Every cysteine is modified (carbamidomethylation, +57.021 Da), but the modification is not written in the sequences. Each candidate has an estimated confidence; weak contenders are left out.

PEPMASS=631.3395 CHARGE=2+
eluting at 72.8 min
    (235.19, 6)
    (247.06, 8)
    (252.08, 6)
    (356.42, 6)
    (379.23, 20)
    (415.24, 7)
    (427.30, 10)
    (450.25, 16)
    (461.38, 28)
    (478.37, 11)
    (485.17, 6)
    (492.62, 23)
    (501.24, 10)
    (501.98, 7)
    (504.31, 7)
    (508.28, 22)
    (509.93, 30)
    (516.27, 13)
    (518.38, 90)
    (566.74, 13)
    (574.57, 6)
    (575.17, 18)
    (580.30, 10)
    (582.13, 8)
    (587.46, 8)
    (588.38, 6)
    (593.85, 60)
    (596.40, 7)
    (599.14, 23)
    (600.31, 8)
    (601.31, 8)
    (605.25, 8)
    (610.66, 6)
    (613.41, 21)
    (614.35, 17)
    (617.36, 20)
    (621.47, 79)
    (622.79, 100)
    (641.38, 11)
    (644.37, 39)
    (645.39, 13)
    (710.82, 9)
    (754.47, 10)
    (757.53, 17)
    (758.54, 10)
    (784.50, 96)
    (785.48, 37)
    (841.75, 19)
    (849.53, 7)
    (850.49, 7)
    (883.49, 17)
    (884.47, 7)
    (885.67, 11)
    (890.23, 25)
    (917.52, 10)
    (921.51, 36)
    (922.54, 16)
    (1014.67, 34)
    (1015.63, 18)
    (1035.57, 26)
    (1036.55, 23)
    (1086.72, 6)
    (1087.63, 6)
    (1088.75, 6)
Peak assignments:
* 379.23 = y3
* 508.28 = y4
* 621.47 = y5
* 784.50 = y6
* 921.51 = y7
* 1035.57 = y8
* 518.38 = y8²⁺
* 478.37 = b4
* 641.38 = b5
* 754.47 = b6
* 883.49 = b7
* 1087.63 = b9
* 450.25 = a4
* 613.41 = a5
* 461.38 = b4-NH3 or y7²⁺
* 622.79 = parent-H2O²⁺
* 785.48 = y6+i
* 884.47 = b7+i
Top hit: LLNHYLEGFR 99%
Modified residues: none
Calculated mass: 1260.6615 Da
Precursor mass error: +2.3 ppm
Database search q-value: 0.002
Protein: Oligopeptidase F (HNR31_001708, A0A7V9Z6F6)
Position in protein: 450-459
Species: Thermaerobacillus caldiproteolyticus
Precursor neutral mass: 1260.664 Da
Specificity: one end was not made by the enzyme

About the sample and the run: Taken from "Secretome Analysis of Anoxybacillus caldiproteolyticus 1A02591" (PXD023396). The sample derives from Thermaerobacillus caldiproteolyticus. Proteins were cut into peptides with trypsin. Spectra were recorded on LTQ Orbitrap Elite using CID fragmentation. MS2 resolution: low (0.5 m/z tolerance).